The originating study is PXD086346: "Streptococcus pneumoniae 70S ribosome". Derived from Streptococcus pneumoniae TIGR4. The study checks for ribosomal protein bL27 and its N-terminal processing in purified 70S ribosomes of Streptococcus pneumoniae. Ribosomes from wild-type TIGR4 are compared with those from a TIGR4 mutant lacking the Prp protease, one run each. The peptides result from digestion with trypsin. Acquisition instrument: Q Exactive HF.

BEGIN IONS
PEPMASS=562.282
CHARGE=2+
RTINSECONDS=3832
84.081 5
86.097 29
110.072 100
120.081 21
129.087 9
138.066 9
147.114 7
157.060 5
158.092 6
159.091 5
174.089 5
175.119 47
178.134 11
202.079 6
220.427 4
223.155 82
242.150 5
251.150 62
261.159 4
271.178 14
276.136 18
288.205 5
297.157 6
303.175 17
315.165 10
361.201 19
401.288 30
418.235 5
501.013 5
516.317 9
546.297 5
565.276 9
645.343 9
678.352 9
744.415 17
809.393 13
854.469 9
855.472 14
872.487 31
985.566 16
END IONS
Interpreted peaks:
ion	m/z
imm(L/I)	86.097
imm(F)	120.081
y1-NH3	158.092
a2	174.089
y1	175.119
b2	202.079
b3-H2O	297.157
y3	303.175
b3	315.165
y5	565.276
y6	678.352
y7	809.393
First choice: NSIMLFDGAR - weak, 50% or NSIMIFDGAR - weak, 50%
The I/L forms fit the peaks equally well.
Observed mass: 1122.549 Da